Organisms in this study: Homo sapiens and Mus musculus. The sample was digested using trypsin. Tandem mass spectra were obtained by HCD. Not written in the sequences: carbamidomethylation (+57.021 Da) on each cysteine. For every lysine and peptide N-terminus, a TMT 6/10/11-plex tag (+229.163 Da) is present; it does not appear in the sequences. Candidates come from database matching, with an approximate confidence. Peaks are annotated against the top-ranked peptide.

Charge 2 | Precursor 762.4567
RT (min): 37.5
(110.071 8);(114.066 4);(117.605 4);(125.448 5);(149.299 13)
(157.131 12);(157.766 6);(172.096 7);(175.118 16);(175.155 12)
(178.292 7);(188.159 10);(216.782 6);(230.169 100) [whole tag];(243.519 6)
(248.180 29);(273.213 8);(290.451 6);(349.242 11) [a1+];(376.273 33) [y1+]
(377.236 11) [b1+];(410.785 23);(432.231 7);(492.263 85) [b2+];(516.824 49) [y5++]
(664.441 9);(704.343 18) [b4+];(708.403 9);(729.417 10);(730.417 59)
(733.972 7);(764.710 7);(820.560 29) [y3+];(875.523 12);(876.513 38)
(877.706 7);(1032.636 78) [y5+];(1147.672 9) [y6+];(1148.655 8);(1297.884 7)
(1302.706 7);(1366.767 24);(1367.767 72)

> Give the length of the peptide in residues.
The peptide has 7 residues.

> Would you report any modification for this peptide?
No modifications to list.

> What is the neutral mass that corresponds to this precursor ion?
1522.899 Da. Working: subtract the proton mass 1.00728 from the m/z, then multiply by 2.

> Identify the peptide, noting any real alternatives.
FDPDSKK, probability 85%; something unlisted, probability 15%

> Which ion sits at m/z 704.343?
The signal at m/z 704.343 is annotated b4+: the first 4 residues (FDPD), charge 1+.

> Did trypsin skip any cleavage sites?
1 missed: after K6.

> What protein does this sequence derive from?
Endoplasmic reticulum junction formation protein lunapark (LNPK, Q9C0E8, Homo sapiens), residues 139 to 145 (shared; other genes: 1).

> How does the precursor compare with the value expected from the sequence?
The mass error is +1.6 ppm, as the calculated m/z is 762.4555.